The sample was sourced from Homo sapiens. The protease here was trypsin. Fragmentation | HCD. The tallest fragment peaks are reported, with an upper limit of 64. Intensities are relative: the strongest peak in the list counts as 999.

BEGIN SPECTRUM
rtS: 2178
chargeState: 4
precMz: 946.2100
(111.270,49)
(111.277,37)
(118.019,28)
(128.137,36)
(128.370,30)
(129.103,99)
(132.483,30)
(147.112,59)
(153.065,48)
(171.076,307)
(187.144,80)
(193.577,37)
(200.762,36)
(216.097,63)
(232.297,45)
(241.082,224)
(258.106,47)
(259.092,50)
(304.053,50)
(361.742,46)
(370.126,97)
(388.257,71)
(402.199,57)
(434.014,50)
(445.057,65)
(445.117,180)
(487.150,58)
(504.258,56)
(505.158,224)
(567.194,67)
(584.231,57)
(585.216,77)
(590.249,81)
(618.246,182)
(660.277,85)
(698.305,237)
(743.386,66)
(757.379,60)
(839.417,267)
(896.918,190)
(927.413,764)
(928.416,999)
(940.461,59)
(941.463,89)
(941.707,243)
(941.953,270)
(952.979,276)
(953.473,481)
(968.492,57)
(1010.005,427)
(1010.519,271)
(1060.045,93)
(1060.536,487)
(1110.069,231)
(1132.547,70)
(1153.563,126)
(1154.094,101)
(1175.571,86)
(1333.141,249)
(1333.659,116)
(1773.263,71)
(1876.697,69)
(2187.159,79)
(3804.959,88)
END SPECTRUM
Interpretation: QEESQISGKEEETSVTILDSSEEDKEKEEVAAVK selected as M+1
Conf.: 90%
Modifications: none; Calculated mass: 3779.7960 Da; Share of listed intensity explained: 44%; Neutral mass: 3780.811 Da (M+1 peak); Order not fixed by the main ion series: Q1-E2, E3-E10, E11-T13, S20-V30, A31-V33
Assigned peaks: 129.10 -> y1-H2O; 147.11 -> y1; 241.08 -> b2-NH3; 258.11 -> b2; 370.13 -> b3-NH3; 388.26 -> y4; 402.20 -> internal-SGKE; 584.23 -> b5-H2O; 585.22 -> b5-NH3; 698.31 -> b6-NH3; 743.39 -> y13-H2O 2+; 839.42 -> y15 2+; 896.92 -> y16 2+; 941.46 -> precursor-H2O 4+; 941.71 -> precursor-NH3 4+; 941.95 -> precursor-NH3 4+ 13C; 953.47 -> y17 2+; 1010.01 -> y18 2+; 1060.54 -> y19 2+; 1110.07 -> y20 2+; 1153.56 -> y21 2+; 1333.14 -> y24 2+